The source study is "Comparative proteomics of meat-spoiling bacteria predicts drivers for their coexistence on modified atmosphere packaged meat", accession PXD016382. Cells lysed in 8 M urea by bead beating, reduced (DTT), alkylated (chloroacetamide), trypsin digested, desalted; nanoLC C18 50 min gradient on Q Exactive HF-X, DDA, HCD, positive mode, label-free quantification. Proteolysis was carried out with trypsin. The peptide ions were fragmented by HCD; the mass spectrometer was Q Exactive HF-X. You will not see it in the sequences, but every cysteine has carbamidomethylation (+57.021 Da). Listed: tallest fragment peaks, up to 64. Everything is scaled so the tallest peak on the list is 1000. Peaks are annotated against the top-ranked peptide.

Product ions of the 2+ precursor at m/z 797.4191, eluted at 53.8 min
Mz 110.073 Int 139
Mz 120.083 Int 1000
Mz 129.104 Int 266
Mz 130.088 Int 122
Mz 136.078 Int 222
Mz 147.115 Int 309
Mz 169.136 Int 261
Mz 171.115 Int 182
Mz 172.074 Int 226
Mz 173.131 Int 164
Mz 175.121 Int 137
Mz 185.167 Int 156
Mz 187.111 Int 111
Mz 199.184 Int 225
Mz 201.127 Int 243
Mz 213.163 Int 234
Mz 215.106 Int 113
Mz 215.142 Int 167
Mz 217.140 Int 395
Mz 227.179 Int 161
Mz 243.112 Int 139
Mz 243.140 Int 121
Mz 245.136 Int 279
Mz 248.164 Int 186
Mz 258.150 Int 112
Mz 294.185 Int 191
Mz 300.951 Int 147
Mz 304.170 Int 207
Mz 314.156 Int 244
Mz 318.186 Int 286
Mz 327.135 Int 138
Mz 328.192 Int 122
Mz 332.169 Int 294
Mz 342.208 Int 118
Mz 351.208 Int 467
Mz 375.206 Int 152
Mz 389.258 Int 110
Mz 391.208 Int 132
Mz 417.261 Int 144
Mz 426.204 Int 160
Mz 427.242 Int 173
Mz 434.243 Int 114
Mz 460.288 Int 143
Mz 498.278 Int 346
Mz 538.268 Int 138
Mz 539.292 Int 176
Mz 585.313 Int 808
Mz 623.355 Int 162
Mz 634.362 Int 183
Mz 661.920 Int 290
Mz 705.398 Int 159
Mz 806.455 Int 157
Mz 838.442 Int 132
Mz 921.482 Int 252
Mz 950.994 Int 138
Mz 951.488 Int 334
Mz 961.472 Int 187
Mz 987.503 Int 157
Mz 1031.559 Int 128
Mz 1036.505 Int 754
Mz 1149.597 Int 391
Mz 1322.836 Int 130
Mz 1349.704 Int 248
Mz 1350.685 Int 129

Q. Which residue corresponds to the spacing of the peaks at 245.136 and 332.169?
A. The peaks are 87.033 apart, matching serine (S) with residue mass 87.032.

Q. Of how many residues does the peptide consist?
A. Its length is 15 residues.

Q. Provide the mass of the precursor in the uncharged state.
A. Multiplying (m/z − 1.00728) by 2 gives a neutral mass of 1592.824 Da.

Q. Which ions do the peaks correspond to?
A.
m/z 175.12: y(1)
m/z 217.14: a(2)
m/z 245.14: b(2)
m/z 304.17: a(3)
m/z 314.16: b(3)-H2O
m/z 332.17: b(3)
m/z 342.21: LID internal
m/z 427.24: b(4)-H2O
m/z 434.24: y(4)
m/z 634.36: y(6)
m/z 705.40: y(7)
m/z 806.46: y(8)
m/z 921.48: y(9)
m/z 1036.51: y(10)
m/z 1149.60: y(11)
m/z 1349.70: y(13)

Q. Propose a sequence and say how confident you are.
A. LMSLIDDTASISATR - 0.90

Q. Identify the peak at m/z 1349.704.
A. The m/z 1349.704 peak is y(13), meaning the last 13 residues (SLIDDTASISATR), charge 1+.